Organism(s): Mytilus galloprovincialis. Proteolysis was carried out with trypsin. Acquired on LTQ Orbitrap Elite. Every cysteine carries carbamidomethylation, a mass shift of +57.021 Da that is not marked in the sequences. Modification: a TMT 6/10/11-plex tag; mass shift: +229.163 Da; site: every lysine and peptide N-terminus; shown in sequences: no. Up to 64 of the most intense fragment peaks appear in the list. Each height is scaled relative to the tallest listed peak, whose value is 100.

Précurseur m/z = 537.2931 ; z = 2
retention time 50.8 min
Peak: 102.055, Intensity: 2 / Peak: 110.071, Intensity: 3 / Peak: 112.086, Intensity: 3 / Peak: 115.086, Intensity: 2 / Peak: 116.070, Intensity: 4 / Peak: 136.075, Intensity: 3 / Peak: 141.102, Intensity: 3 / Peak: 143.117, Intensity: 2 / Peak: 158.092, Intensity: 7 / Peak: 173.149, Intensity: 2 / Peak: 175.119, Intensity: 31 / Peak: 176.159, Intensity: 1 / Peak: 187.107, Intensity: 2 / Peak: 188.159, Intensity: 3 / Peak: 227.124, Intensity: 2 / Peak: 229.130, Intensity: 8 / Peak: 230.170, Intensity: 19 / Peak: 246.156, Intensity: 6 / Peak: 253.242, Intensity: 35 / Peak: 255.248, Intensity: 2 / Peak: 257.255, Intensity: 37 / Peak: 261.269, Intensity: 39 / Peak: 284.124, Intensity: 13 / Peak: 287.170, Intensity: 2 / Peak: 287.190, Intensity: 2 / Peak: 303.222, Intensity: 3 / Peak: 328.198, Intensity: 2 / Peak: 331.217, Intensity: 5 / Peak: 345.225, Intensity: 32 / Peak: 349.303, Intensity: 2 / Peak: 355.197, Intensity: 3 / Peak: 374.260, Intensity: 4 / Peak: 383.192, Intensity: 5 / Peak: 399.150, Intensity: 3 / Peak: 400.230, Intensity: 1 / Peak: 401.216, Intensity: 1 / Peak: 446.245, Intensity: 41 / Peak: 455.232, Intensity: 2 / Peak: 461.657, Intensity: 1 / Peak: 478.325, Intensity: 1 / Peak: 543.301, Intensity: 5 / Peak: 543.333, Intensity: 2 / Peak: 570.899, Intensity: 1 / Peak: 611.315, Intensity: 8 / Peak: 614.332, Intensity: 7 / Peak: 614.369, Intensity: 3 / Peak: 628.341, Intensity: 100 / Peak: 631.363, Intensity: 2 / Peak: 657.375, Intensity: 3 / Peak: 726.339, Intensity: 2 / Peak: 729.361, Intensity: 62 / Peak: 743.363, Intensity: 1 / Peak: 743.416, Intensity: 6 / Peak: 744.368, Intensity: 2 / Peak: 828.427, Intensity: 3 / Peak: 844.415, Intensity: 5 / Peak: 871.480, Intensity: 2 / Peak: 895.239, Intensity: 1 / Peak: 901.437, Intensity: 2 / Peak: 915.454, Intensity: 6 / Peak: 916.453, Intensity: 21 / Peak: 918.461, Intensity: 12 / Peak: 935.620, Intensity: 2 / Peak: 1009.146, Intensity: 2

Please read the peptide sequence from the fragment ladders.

The precursor sits at m/z 537.2931 with charge 2+, so the neutral mass is 1072.572 Da.

y ions, from the C-terminus, starting at water plus a proton (19.018):
y1 175.119: +156.101 = R
y2 246.156: +71.037 = A
y3 345.225: +99.069 = V
y ion 628.341: +283.116 = maybe P + W; order not shown
y ion 743.363: +115.022 = D
MH+ minus the last y ion: 330.22 = T with the terminal +229.16

b series | from N-terminus | start H+ (1.007):
b1 331.217: +330.210 = T with the terminal +229.16
b2 446.245: +115.028 = D
b3 543.301: +97.056 = P
b4 614.332: +71.031 = A
b5 729.361: +115.029 = D
b6 828.427: +99.066 = V
Gap between the last b ion and the whole peptide (MH+, less water): 227.14 = maybe A + R, or L/I + N, or Q + V; order not shown

Spectrum assigned to TDPADVAR (calc. 1072.572 Da).

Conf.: almost certain
Peak identities: [(628.341, "y6+"), (729.361, "b5+"), (446.245, "b2+"), (345.225, "y3+"), (175.119, "y1+"), (230.170, "cleaved tag"), (284.124, "DPA internal"), (611.315, "y6-NH3+"), (229.130, "y2-NH3+"), (158.092, "y1-NH3+"), (614.332, "b4+"), (246.156, "y2+"), (331.217, "b1+"), (383.192, "PADV internal"), (543.301, "b3+"), (303.222, "a1+"), (828.427, "b6+"), (399.150, "DPAD internal"), (112.086, "R-NH3 immonium"), (328.198, "y3-NH3+"), (726.339, "y7-NH3+"), (743.363, "y7+")]